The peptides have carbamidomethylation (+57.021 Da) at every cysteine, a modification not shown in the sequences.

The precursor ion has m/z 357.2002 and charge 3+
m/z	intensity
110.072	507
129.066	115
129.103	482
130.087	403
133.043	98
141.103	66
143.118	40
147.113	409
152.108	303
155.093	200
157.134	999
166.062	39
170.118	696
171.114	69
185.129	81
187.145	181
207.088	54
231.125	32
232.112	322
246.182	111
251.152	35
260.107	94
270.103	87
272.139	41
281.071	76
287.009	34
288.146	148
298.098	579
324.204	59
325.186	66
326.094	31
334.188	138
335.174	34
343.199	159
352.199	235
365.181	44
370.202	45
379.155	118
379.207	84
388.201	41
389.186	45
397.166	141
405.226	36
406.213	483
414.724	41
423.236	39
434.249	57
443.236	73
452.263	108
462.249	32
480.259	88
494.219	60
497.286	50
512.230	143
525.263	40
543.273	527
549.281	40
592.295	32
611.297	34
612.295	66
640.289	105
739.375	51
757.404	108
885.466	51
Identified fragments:
- y1, 147.113
- y2, 246.182
- y3, 406.213
- y4, 543.273
- y4++, 272.139
- y5, 757.404
- y5++, 379.207
- y6++, 414.724
- y7, 885.466
- y7++, 443.236
- b2, 185.129
- y1-H2O, 129.103
- y1-NH3, 130.087
- y3-H2O, 388.201
- y3-NH3, 389.186
- y4-H2O, 525.263
- a2, 157.134
- GA internal, 129.066
- LG-CO internal, 143.118
- LG internal, 171.114
- CV-CO internal, 232.112
- CV internal, 260.107
- HC-CO internal, 270.103
- HC internal, 298.098
- K(+86.04)H-CO internal, 324.204
- GAK(+86.04) internal, 343.199
- K(+86.04)H internal, 352.199
- HCV internal, 397.166
- AK(+86.04)H internal, 423.236
- GAK(+86.04)H internal, 480.259
- K(+86.04)HC internal, 512.230
- K(+86.04)HCV internal, 611.297
- imm(H), 110.072
- imm(C(cam)), 133.043
Suggested sequence: ALGAK(+86.04)HCVK (confidence 90%)
Modified residues: hydroxyisobutyrylation on K5
Elemental formula: C46H80N14O13S
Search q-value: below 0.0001
Order taken from the database: A1-L2

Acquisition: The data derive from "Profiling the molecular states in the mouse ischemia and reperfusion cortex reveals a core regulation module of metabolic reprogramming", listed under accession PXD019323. organism=Mus musculus. Digestion protease: trypsin. For these measurements the instrument was Q Exactive Plus and fragmentation was done by HCD.